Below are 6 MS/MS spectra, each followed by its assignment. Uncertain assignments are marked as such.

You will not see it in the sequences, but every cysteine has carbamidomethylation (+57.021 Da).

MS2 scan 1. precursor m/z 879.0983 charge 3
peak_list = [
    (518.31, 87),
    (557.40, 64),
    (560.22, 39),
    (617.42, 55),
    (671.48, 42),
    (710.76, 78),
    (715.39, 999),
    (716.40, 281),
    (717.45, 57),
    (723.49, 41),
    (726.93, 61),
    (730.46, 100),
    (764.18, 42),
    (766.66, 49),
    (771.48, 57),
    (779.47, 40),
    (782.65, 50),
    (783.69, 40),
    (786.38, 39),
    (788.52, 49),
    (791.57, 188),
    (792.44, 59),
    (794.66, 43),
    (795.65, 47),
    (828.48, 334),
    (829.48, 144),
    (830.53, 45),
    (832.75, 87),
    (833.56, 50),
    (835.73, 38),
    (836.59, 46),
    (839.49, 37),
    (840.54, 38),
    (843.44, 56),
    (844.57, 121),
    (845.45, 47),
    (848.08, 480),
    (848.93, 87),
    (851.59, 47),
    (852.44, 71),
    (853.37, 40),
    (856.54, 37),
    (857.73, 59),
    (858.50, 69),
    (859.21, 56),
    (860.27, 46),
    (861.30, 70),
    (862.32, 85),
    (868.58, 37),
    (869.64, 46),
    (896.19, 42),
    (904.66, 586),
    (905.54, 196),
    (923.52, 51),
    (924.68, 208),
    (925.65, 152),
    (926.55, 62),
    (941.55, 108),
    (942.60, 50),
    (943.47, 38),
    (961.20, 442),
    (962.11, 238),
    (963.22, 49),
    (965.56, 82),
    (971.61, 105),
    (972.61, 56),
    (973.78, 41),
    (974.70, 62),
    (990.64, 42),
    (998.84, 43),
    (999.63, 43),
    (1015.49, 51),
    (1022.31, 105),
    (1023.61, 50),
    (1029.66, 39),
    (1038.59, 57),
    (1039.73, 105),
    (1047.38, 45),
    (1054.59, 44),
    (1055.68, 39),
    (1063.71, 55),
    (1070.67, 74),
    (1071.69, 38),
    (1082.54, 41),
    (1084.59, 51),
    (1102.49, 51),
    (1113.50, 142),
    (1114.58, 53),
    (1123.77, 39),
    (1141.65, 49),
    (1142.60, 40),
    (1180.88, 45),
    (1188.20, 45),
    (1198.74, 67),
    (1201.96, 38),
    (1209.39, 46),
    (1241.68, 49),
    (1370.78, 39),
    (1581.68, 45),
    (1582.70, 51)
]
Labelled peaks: 715.39 is y6 | 904.66 is b16++ | 848.08 is b15++ | 961.20 is b17++ | 828.48 is y7 | 716.40 is y6 13C | 791.57 is b14++ | 829.48 is y7 13C | 941.55 is y8 | 1022.31 is b9 or y18-NH3++ | 852.44 is b7 | 1582.70 is b14 13C | 942.60 is y8 13C | 1581.68 is b14 | 1054.59 is y9 | 723.49 is b6 | 853.37 is b7 13C
Rank 1: AM(+15.99)PFLFEAVDDEAELLLPDNLTR (very likely, 90%)
Mass error: -5.9 ppm

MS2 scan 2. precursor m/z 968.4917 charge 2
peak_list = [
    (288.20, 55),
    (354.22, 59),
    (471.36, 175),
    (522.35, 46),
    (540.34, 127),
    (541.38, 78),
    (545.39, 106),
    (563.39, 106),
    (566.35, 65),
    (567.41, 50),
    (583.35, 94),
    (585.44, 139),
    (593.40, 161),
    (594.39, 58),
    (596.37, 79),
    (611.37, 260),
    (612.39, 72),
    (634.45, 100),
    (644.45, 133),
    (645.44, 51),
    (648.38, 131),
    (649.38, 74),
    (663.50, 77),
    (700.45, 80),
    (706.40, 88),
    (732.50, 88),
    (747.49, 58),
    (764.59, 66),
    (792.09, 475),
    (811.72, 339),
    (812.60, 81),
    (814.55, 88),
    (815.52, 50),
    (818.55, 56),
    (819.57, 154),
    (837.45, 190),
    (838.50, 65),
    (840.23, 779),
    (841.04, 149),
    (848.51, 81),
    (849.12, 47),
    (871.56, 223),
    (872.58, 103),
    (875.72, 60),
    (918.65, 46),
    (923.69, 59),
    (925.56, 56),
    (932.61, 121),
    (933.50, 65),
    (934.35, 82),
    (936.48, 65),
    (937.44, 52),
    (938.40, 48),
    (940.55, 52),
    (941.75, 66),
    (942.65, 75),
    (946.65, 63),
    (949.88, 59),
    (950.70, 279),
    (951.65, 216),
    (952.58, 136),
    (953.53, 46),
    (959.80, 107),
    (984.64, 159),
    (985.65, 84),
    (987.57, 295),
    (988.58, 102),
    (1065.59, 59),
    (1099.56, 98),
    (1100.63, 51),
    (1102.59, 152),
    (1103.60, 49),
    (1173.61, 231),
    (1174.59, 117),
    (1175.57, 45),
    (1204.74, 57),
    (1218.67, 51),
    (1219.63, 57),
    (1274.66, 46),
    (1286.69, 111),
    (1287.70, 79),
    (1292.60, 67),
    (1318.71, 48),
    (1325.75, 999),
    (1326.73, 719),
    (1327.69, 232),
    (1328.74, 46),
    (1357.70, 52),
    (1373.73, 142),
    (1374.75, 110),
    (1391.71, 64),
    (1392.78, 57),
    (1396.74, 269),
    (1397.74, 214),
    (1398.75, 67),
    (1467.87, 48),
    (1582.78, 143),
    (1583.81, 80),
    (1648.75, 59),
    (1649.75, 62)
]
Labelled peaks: 1325.75 is y13 | 840.23 is y18++ | 1326.73 is y13 13C | 811.72 is y17++ | 1396.74 is y14 | 611.37 is b7 | 871.56 is y9 | 1397.74 is y14 13C | 837.45 is b9 | 593.40 is b7-H2O | 984.64 is y10 | 819.57 is b9-H2O | 1373.73 is b15-H2O | 644.45 is y6 | 540.34 is b6 | 1374.75 is b15-H2O 13C | 959.80 is precursor-H2O++ | 545.39 is y5 | 872.58 is y9 13C | 1099.56 is y11 | 583.35 is a7 | 814.55 is y8 | 985.65 is y10 13C | 663.50 is y13++ | 612.39 is b7 13C | 1292.60 is b14 | 838.50 is b9 13C | 1391.71 is b15 | 1649.75 is b18 13C | 1065.59 is b11 | 1648.75 is b18 | 594.39 is b7-H2O 13C | 1392.78 is b15 13C | 288.20 is y2 | 645.44 is y6 13C | 1100.63 is y11 13C | 815.52 is y8 13C | 1467.87 is y15 | 1274.66 is b14-H2O | 522.35 is b6-H2O
Rank 1: WAGPGAAPEDIGGIVAADLR (near certain, 99%)
Mass error: -8.4 ppm

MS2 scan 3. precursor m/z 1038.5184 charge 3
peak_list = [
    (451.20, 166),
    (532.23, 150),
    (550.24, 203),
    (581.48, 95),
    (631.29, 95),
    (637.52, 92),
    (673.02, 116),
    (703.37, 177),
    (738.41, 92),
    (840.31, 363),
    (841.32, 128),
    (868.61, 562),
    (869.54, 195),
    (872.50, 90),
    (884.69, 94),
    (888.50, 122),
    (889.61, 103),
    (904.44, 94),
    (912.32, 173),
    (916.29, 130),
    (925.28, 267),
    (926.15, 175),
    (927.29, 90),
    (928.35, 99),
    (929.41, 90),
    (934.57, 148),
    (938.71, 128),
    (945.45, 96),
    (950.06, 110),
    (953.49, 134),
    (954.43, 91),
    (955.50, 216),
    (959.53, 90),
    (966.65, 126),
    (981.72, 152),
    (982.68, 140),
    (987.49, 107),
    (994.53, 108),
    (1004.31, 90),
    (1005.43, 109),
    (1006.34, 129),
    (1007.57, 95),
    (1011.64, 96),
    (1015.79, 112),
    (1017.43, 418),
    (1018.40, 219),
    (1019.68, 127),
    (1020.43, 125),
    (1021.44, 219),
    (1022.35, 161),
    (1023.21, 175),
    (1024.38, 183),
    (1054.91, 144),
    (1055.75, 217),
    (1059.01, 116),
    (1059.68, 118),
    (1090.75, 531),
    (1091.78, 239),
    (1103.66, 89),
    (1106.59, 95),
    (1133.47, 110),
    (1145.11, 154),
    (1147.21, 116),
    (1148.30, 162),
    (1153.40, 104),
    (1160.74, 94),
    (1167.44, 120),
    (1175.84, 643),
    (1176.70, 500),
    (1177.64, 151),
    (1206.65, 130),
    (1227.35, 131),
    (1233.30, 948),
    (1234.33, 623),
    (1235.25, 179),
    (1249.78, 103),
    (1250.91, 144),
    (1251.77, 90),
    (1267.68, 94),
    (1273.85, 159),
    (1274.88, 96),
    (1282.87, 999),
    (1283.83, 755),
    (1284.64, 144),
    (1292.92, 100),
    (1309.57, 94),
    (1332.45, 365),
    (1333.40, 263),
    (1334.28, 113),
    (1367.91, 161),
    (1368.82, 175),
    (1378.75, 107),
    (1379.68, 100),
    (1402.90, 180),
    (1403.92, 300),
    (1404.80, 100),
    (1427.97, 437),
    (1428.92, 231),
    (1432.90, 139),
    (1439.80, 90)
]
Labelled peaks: 1282.87 is y23++ | 1233.30 is y22++ | 1175.84 is y21++ | 868.61 is y15++ | 1090.75 is y19++ | 1427.97 is b26++ | 1332.45 is y24++ | 840.31 is y7 or y14++ | 925.28 is y16++ | 550.24 is b5 | 703.37 is y6 | 451.20 is b4 | 1367.91 is y25++ | 981.72 is y17++ | 532.23 is b5-H2O | 934.57 is b9 | 953.49 is y8 | 1147.21 is y20++ | 1005.43 is b10 | 1378.75 is b13 | 987.49 is b10-H2O | 1249.78 is b23++ | 1379.68 is b13 13C | 631.29 is b6-H2O | 954.43 is y8 13C
Rank 1: SYEAVVDGLAM(+15.99)LIGSHCEIVLHSLQDLK (near certain, 99%)
Mass error: -7.7 ppm

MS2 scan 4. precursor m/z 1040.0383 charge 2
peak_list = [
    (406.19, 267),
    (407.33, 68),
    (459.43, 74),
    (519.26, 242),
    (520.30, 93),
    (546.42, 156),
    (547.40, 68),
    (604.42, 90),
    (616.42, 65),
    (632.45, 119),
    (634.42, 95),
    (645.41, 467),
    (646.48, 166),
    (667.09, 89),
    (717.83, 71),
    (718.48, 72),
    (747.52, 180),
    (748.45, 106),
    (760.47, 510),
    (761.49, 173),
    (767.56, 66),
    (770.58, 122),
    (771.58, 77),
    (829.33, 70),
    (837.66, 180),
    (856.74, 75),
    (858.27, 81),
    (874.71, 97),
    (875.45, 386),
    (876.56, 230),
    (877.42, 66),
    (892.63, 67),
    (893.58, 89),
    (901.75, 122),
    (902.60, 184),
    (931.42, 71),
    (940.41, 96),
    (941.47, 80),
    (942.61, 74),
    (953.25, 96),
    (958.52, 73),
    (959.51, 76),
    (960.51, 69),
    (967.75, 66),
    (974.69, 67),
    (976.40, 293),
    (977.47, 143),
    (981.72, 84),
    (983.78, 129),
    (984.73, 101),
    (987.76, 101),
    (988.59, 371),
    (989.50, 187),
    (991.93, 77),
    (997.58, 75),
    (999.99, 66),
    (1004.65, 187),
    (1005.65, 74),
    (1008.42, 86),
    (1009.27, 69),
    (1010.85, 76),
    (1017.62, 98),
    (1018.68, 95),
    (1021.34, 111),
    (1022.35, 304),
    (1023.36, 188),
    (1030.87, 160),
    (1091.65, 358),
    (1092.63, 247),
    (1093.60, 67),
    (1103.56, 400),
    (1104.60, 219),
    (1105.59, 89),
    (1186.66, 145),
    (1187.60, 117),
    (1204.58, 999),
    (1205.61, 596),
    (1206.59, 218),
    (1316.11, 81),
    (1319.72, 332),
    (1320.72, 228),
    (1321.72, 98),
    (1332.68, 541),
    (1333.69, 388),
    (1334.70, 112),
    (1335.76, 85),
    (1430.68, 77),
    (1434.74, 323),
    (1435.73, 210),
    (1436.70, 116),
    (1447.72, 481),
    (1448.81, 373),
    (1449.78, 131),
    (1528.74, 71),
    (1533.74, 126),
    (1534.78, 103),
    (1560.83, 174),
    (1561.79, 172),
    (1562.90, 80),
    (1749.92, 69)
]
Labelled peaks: 1204.58 is y11 | 1205.61 is y11 13C | 1332.68 is y12 | 760.47 is y7 | 1447.72 is y13 | 645.41 is y6 | 1103.56 is y10 | 1333.69 is y12 13C | 875.45 is y8 or b7 | 1448.81 is y13 13C | 988.59 is y9 | 1091.65 is b9 | 1319.72 is b11 | 1434.74 is b12 | 976.40 is b8 | 406.19 is b3 | 1092.63 is b9 13C | 519.26 is b4 | 1320.72 is b11 13C | 1104.60 is y10 13C | 1435.73 is b12 13C | 989.50 is y9 13C | 837.66 is y15++ | 747.52 is b6 | 1560.83 is y14 | 761.49 is y7 13C | 1561.79 is y14 13C | 646.48 is y6 13C | 546.42 is y5 | 1186.66 is b10-H2O | 977.47 is b8 13C | 983.78 is y17++ | 1533.74 is b13 | 632.45 is b5 | 748.45 is b6 13C | 1534.78 is b13 13C | 520.30 is b4 13C | 604.42 is a5 | 667.09 is y12++ | 1430.68 is y13-NH3 | 959.51 is b8-NH3 | 459.43 is y4 | 958.52 is b8-H2O | 717.83 is b12++ | 547.40 is y5 13C | 407.33 is b3 13C | 974.69 is y17-H2O++ | 767.56 is b13++
Rank 1: IYELLDKTDIDDVSQLAK (near certain, 99%)
Mass error: -7.8 ppm

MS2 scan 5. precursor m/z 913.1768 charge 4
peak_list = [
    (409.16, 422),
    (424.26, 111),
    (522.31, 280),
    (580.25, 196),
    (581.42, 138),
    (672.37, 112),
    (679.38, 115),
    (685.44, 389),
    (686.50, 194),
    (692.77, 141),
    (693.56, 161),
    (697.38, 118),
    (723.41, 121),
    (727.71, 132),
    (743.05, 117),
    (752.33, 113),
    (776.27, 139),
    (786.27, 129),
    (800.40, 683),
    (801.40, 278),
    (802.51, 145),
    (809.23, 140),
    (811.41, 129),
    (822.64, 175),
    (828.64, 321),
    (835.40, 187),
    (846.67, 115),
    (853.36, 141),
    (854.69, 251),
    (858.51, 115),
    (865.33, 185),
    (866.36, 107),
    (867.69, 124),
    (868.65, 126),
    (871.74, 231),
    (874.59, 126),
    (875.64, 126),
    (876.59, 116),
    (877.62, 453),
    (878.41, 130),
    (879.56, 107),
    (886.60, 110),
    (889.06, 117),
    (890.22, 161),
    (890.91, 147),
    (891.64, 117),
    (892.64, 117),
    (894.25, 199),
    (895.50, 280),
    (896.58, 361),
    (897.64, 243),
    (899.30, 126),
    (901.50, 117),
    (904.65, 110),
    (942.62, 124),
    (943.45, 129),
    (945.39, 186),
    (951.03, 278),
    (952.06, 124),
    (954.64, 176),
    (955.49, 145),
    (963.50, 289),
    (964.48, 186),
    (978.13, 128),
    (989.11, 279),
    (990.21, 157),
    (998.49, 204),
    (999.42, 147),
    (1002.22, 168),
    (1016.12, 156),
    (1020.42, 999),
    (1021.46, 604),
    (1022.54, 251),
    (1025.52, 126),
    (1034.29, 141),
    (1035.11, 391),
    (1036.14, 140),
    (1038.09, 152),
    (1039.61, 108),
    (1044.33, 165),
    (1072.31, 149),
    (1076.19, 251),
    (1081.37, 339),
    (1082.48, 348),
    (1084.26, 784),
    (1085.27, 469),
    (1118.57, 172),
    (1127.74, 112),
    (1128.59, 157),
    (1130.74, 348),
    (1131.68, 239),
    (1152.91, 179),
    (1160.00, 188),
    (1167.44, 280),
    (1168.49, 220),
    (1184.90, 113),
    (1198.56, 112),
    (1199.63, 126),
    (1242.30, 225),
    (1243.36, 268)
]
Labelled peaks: 1020.42 is y8 | 1084.26 is b20++ or y18++ | 800.40 is y6 | 1021.46 is y8 13C | 877.62 is b24+++ | 409.16 is y3 | 685.44 is y5 | 896.58 is b25+++ | 1081.37 is b29+++ | 828.64 is b23+++ | 963.50 is y7 | 1167.44 is y9 | 522.31 is y4 | 801.40 is y6 13C | 854.69 is b16++ | 1242.30 is b23++ | 1168.49 is y9 13C | 998.49 is b9 | 686.50 is y5 13C | 964.48 is y7 13C | 954.64 is b18++ | 999.42 is b9 13C | 1127.74 is b21++
Rank 1: ENRPGYPAIAISDVSHISCVSNDFGYDYIFSR (near certain, 99%)
Mass error: -4.4 ppm

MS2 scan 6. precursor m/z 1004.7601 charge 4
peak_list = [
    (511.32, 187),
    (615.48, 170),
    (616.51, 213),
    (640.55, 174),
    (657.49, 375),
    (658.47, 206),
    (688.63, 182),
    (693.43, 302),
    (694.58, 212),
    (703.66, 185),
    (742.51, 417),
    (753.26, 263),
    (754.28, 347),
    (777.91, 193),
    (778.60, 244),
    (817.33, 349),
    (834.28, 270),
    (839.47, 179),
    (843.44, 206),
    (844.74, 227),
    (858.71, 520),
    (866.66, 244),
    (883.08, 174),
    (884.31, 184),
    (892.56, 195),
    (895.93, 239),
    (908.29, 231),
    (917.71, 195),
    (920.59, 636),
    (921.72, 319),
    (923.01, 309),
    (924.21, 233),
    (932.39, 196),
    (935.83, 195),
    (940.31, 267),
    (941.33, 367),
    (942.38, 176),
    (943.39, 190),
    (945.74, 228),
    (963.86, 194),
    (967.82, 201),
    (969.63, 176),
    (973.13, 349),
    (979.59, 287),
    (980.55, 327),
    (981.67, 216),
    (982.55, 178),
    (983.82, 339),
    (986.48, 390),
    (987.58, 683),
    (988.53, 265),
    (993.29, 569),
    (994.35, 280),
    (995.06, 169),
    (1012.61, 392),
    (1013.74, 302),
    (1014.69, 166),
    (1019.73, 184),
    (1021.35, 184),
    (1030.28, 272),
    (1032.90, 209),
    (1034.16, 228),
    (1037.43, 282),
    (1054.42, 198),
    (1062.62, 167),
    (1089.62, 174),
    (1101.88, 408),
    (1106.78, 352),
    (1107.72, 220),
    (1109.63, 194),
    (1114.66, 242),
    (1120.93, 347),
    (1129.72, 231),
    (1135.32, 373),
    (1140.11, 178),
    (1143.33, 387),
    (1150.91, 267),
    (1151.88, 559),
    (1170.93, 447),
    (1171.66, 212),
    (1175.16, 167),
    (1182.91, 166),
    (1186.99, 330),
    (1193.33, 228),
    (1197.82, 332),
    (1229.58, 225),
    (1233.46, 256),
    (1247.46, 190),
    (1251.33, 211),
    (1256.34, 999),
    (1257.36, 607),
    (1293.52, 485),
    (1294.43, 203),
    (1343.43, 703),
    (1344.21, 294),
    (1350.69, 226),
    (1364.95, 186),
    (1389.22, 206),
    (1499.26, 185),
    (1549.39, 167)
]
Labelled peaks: 920.59 is y9 | 1101.88 is y20++ | 1012.61 is y27+++ | 1143.33 is b20++ | 657.49 is b6 | 1120.93 is y30+++ | 754.28 is b7 | 1186.99 is y22++ | 921.72 is y9 13C | 693.43 is y6 | 979.59 is y18++ | 1037.43 is y19++ | 1030.28 is b18++ | 866.66 is y16++ | 658.47 is b6 13C | 511.32 is b5-H2O | 1499.26 is b26++ | 1019.73 is y10
Rank 1: TALENQPNLM(+15.99)IFQQAVEDLIVENDRVVGAVTQM(+15.99)GLK (toss-up, 55%) or TALENQPNLM(+15.99)LFQQAVEDLIVENDRVVGAVTQM(+15.99)GLK (long shot, 30%)

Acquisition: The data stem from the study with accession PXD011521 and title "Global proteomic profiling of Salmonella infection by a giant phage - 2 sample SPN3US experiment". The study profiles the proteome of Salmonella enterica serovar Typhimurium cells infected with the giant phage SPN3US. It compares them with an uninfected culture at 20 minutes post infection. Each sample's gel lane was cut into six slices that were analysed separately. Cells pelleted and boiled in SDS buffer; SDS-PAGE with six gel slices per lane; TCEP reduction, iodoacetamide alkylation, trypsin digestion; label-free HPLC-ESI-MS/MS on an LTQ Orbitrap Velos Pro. Peptides were produced with trypsin as the protease. Note that the instrument was LTQ Orbitrap Velos. Fragment m/z values are accurate only to about 0.5.